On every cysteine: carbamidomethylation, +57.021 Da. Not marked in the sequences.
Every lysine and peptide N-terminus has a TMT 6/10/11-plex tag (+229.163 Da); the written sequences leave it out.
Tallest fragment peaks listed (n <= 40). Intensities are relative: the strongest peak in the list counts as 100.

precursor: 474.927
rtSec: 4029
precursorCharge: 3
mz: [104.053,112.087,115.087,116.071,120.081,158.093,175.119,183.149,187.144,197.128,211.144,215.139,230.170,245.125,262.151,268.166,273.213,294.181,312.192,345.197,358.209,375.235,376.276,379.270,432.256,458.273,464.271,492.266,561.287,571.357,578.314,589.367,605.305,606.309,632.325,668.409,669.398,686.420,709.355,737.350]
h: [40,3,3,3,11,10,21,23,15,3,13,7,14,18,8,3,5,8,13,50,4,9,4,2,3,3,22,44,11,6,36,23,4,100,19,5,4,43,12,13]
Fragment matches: 175.119 y1, 262.151 y2, 375.235 y3, 589.367 y5, 686.420 y6, 345.197 b1, 492.266 b2, 606.309 b3, 737.350 b4, 158.093 y1-17, 245.125 y2-17, 358.209 y3-17, 458.273 y4-18, 571.357 y5-18, 668.409 y6-18, 669.398 y6-17, 464.271 a2, 578.314 a3, 709.355 a4, 183.149 internal PL-28, 187.144 internal LT-28, 197.128 internal LT-18, 211.144 internal PL, 215.139 internal LT, 294.181 internal PLT-18, 312.192 internal PLT, 104.053 imm M, 112.087 imm R-17, 120.081 imm F, 230.170 whole tag
Plausible peptides:
1. DFNMPLTISR - 99%
Chemical formula: C60[13C]4H104N15[15N]O18S; Monoisotopic mass: 1421.7540 Da; Intensity explained: 91%; Bond coverage: 8 of 9; Protein's organism: Mus musculus; Stretches of unproven order: L6-T7

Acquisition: Sample species: Mus musculus. Protein digestion was performed with trypsin. Run on Q Exactive HF.